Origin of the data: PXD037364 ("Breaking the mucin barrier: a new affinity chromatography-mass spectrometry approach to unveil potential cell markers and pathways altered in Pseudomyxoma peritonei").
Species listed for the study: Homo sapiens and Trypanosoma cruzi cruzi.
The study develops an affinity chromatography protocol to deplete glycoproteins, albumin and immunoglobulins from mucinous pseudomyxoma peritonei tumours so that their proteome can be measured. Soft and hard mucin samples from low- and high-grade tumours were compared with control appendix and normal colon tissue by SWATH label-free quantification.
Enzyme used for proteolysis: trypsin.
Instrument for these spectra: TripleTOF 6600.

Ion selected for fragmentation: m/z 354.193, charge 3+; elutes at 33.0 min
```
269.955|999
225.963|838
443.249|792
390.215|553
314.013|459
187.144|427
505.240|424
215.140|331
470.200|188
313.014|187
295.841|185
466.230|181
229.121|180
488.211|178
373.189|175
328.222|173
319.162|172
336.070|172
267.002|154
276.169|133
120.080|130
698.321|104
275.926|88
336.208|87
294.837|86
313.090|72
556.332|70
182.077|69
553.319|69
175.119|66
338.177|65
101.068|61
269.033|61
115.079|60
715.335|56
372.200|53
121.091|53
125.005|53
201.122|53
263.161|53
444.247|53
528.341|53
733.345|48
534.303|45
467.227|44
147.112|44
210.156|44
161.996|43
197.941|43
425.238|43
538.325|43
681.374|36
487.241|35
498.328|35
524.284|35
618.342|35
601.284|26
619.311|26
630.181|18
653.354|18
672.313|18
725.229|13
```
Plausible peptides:
* TLLDIDNTR [almost certain]
Modifications: none
Elemental formula: C44H77N13O17
Monoisotopic mass: 1059.5560 Da
Intensity explained: 40%
Cleavages seen: 7 of 8
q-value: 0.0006
Taxon: Homo sapiens
Precursor neutral mass: 1059.557 Da
Peak annotations:
175.119: y1
276.169: y2
390.215: y3
505.240: y4
733.345: y6
215.140: b2
328.222: b3
443.249: b4
556.332: b5
372.200: y3-H2O
373.189: y3-NH3
488.211: y4-NH3
601.284: y5-NH3
715.335: y6-H2O
425.238: b4-H2O
538.325: b5-H2O
653.354: b6-H2O
187.144: a2
528.341: a5